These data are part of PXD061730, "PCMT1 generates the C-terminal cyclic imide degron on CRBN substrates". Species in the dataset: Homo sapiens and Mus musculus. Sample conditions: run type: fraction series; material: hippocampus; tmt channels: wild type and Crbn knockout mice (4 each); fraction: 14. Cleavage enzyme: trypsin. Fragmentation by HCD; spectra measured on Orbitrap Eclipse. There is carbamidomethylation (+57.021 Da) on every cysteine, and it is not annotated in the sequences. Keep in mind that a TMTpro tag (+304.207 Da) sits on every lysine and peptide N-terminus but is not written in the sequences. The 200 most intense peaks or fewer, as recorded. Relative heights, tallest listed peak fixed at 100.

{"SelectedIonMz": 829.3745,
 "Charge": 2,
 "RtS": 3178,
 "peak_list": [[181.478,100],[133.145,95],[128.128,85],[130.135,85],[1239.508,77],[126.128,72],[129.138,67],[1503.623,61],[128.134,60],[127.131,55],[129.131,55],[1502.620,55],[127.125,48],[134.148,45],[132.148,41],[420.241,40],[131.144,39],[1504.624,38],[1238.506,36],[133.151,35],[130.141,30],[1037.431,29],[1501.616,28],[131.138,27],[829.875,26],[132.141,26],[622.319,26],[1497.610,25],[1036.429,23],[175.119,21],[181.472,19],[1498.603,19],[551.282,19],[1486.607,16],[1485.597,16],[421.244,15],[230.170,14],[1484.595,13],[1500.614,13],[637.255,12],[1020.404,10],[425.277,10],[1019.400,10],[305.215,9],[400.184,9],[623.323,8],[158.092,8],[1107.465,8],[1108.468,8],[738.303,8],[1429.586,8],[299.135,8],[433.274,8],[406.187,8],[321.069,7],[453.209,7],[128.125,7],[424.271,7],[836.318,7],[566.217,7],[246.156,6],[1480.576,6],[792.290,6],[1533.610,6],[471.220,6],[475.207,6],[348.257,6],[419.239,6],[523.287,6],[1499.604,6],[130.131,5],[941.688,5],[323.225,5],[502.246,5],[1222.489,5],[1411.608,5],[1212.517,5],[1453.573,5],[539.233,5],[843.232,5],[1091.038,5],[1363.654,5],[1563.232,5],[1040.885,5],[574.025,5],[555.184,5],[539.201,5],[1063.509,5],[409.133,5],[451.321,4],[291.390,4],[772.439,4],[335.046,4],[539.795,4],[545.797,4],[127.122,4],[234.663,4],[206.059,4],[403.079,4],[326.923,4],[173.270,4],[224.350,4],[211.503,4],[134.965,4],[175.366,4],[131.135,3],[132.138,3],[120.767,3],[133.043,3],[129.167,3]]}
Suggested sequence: DMAPSNTACCAR [0.99]
Theoretical neutral mass: 1656.7343 Da
Precursor mass error: +0.1 ppm
Intensity explained: 61%
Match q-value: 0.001
Order taken from the database: P4-N6
Peak assignments:
mz,ion
133.145,reporter ion
128.128,reporter ion
130.135,reporter ion
126.128,reporter ion
129.138,reporter ion
128.134,reporter ion
127.131,reporter ion
129.131,reporter ion
127.125,reporter ion
134.148,reporter ion
132.148,reporter ion
420.241,b1+
131.144,reporter ion
1238.506,y11+
133.151,reporter ion
130.141,reporter ion
1037.431,y9+ isotope
131.138,reporter ion
132.141,reporter ion
622.319,b3+
1036.429,y9+
175.119,y1+
551.282,b2+
421.244,b1+ isotope
637.255,y5+
1020.404,y9-NH3+ isotope
1019.400,y9-NH3+
305.215,cleaved tag
400.184,internal-PSNT
623.323,b3+ isotope
158.092,y1-NH3+
1107.465,y10+
1108.468,y10+ isotope
738.303,y6+
299.135,internal-PSN
406.187,y3+
128.125,reporter ion
566.217,y4+
246.156,y2+
471.220,internal-PSNTA
523.287,a2+
130.131,reporter ion
127.122,reporter ion
131.135,reporter ion
132.138,reporter ion
133.043,imm(C(cam))